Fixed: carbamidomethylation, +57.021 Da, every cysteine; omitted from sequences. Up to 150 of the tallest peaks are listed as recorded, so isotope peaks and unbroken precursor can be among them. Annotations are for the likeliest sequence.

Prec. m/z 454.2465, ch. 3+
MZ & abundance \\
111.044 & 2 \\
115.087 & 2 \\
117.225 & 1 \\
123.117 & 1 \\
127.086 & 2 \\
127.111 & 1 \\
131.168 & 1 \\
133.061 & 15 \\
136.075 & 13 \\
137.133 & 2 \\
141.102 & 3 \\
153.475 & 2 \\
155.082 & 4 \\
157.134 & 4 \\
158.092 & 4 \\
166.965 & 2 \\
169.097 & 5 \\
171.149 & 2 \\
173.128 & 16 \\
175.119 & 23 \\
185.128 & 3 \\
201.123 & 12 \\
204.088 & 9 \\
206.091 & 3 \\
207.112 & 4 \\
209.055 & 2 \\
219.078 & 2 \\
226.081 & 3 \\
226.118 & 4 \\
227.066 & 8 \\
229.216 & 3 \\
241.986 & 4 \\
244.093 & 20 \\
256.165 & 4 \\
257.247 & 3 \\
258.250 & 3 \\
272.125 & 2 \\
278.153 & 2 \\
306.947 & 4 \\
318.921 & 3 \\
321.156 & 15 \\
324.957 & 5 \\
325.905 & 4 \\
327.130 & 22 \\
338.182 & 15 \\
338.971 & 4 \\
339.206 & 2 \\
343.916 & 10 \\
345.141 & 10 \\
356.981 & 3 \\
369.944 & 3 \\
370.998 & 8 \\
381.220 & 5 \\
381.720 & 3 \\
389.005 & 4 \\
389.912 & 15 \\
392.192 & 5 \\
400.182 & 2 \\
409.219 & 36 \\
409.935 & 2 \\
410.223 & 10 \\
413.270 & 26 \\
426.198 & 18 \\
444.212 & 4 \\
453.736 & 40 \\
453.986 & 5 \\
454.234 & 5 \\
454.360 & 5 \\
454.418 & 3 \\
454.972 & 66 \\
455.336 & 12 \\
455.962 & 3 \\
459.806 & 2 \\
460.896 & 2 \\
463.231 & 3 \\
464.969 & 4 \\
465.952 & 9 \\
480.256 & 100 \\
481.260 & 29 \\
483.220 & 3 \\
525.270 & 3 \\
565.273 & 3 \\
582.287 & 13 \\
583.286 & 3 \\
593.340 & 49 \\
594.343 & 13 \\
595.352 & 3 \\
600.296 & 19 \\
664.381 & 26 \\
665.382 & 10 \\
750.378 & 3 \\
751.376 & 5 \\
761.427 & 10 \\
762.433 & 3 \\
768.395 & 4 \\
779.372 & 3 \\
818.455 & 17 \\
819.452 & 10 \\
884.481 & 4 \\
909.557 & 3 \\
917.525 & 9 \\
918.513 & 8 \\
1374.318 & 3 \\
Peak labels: y4 at 480.26, y5 at 593.34, y3 at 409.22, y4 isotope at 481.26, y6 at 664.38, y1 at 175.12, b3-H2O at 327.13, b2 at 244.09, b6 at 600.30, b4-H2O at 426.20, y8 at 818.46, internal TV-CO at 173.13, y2-NH3 at 321.16, y2 at 338.18, y5 isotope at 594.34, Y immonium at 136.08, b6-H2O at 582.29, internal TV at 201.12, y6 isotope at 665.38, y8 isotope at 819.45, y3 isotope at 410.22, y7 at 761.43, b3 at 345.14, y9 at 917.53, b2-NH3 at 227.07, internal PA at 169.10, y7^2+ at 381.22, y3-NH3 at 392.19, b8-NH3 at 751.38, b8 at 768.40, b4 at 444.21, internal GPA at 226.12, y1-NH3 at 158.09, internal AL-CO at 157.13, internal VVG at 256.17, internal GP at 155.08, y7 isotope at 762.43, internal PA-CO at 141.10, b6-H2O isotope at 583.29, internal AL at 185.13, y7^2+ isotope at 381.72, b8-H2O at 750.38, y5 2nd isotope at 595.35, y4-NH3 at 463.23, b2-H2O at 226.08, b5-H2O at 525.27, internal GPAL at 339.21, internal GP-CO at 127.09
Interpretation: DQTVVGPALAAYR (99%)
Theoretical neutral mass: 1359.7147 Da | Share of listed intensity explained: 64% | Protein: CCN family member 2 (CCN2, P29279) | Residues: 171-183 | Precursor neutral mass: 1359.718 Da

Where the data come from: Material from Homo sapiens was analysed. Enzymatic digestion was performed using trypsin. The peptide ions were fragmented by HCD.